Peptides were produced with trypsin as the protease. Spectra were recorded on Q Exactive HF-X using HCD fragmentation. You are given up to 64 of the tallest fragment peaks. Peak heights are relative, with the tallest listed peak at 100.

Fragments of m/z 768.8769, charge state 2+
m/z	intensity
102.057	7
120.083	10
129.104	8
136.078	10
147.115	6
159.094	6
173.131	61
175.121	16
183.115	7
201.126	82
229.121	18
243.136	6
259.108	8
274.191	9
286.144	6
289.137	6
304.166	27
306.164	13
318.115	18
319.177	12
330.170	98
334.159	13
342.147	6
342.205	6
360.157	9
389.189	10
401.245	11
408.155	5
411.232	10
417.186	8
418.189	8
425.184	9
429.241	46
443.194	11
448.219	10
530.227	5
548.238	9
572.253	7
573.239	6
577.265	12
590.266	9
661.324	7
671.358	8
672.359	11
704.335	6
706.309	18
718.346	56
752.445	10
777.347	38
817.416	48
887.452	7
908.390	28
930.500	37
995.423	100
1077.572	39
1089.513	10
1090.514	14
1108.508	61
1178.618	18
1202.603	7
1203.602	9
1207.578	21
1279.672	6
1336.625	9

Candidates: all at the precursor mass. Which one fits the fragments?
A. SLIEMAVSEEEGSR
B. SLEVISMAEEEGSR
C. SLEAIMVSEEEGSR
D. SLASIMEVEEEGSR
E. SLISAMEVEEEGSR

SLEVISMAEEEGSR, choice B.

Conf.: 0.99
Peak identities:
| m/z | ion |
|---|---|
| 995.42 | y9 |
| 330.17 | b3 |
| 201.13 | b2 |
| 173.13 | a2 |
| 1108.51 | y10 |
| 429.24 | b4 |
| 777.35 | y7 |
| 908.39 | y8 |
| 1207.58 | y11 |
| 229.12 | internal EV |
| 706.31 | y6 |
| 175.12 | y1 |
| 319.18 | y3 |
| 577.27 | y5 |
| 401.25 | a4 |
| 411.23 | b4-H2O |
| 448.22 | y4 |
| 1336.63 | y12 |
| 183.12 | b2-H2O |
| 102.06 | imm. E |
| 342.21 | internal LEV |
| 243.14 | internal LE |
Probably co-isolated: SGNTTFIVGIEDER, 2+, precursor 769.38. Ions: b3 259.11, y2 304.17, b4 360.16, y4 548.24, y5 661.32, y6 718.35, y7 817.42, y8 930.50, y9 1077.57, y10 1178.62, y11 1279.67